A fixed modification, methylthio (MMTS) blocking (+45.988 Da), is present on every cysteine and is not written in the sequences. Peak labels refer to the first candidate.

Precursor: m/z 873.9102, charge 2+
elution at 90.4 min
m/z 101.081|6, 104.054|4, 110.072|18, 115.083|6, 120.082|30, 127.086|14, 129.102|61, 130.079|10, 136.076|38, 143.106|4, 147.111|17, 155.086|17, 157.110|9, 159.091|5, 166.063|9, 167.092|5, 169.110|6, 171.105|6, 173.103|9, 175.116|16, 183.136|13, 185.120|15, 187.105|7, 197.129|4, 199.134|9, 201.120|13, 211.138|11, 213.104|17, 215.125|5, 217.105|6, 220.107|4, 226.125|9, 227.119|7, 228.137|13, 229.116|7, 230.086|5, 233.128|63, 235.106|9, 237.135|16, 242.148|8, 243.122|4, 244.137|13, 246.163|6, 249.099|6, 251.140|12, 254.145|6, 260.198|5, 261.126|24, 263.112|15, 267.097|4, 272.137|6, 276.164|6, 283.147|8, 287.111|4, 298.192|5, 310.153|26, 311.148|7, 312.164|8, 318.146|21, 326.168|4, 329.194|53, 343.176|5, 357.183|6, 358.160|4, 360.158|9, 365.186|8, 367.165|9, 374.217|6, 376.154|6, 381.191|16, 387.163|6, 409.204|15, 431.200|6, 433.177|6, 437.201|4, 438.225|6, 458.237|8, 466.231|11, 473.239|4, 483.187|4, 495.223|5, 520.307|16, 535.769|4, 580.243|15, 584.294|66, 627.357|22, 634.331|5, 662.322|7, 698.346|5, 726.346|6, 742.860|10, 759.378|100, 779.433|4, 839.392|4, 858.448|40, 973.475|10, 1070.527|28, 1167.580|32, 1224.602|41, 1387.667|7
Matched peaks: {"y3": 329.194, "y4": 458.237, "y6": 662.322, "y7": 759.378, "y8": 858.448, "y9": 973.475, "y10": 1070.527, "y10++": 535.769, "y11": 1167.580, "y11++": 584.294, "y12": 1224.602, "y13": 1387.667, "y14++": 742.860, "b3": 360.158, "b5": 580.243, "y1-H2O": 157.110, "y3-NH3": 312.164, "a2": 235.106, "internal-PYG": 318.146, "internal-GPPD": 367.165, "internal-DPY": 376.154, "internal-PDVPG": 466.231, "immonium F": 120.082, "immonium Y": 136.076}
ID: FDPYGPPDVPGFEPGR
Certainty: secure, 99%
Modified residues: none | Formula: C82H111N19O24 | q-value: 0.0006 | Measured neutral mass: 1745.806 Da | Residues whose order the peaks leave open: F1-D2, G11-F12, P14-R16

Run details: The material is from Solanum tuberosum. The sample: material: tuber tissue. Digestion was done with trypsin. MS instrument: Q Exactive.